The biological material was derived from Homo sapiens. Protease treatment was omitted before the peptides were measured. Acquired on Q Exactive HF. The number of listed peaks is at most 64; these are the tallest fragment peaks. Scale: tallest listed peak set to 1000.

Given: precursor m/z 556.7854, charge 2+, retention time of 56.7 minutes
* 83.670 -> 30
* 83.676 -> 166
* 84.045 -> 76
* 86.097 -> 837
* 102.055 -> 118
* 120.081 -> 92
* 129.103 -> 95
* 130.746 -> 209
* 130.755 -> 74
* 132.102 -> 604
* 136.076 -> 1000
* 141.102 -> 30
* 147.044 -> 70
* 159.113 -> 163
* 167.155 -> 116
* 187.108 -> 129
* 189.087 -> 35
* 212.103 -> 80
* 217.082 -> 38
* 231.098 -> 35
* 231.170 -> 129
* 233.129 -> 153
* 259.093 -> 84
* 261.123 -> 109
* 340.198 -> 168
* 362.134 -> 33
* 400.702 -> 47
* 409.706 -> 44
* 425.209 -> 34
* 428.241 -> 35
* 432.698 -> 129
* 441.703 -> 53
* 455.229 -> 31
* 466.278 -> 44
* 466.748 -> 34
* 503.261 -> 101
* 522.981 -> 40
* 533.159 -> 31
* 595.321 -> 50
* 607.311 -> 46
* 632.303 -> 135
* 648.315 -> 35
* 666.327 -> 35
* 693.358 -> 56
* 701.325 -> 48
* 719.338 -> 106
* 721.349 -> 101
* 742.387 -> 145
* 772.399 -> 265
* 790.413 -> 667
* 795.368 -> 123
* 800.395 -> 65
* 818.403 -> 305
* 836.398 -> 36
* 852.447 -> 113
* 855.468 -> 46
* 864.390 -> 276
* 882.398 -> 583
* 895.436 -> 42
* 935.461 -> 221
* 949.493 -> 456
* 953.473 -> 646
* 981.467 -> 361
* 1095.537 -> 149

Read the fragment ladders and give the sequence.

The neutral mass of the precursor (m/z 556.7854, 2+) is 1111.556 Da.

The y series is read from the C-terminus and starts from water plus a proton (19.018):
y1 132.102: +113.084 = L/I
y2 231.170: +99.068 = V
y 852.447: +621.277 = a gap, left open
y 949.493: +97.046 = P
Interval from the last y ion to the full peptide (MH+): 163.07 = Y

b series, N-terminal end first, starting from the mass of a proton (1.007):
b2 261.123: +260.116 = a gap that could be L/I + M(+15.99), or P + Y
b4 503.261: +242.138 = a gap that could be E + L/I, or K + N
b5 666.327: +163.066 = Y
b6 795.368: +129.041 = E
b7 882.398: +87.030 = S
b8 981.467: +99.069 = V
Between the last b ion and the whole peptide (MH+ - H2O): 113.09 = L/I

That gives YP[242.138 Da]YESVL; these steps do not settle the rest. L = Leu or Ile.

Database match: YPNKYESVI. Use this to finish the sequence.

Gap 242.138 -> NK (242.138)
Its calculated mass is 1111.555 Da, and the precursor gives 1111.556.

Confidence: 99%
Peak labels:
84.045  immonium E-H2O
86.097  immonium L/I
102.055  immonium E
132.102  y1
136.076  immonium Y
159.113  internal-SV-CO
187.108  internal-SV
189.087  internal-ES-CO
212.103  internal-PN
217.082  internal-ES
231.170  y2
233.129  a2
261.123  b2
340.198  internal-PNK
432.698  b7-H2O^2+
441.703  b7^2+
503.261  b4
632.303  internal-PNKYE
648.315  b5-H2O
666.327  b5
719.338  internal-PNKYES
795.368  b6
852.447  y7
864.390  b7-H2O
882.398  b7
949.493  y8
953.473  a8
981.467  b8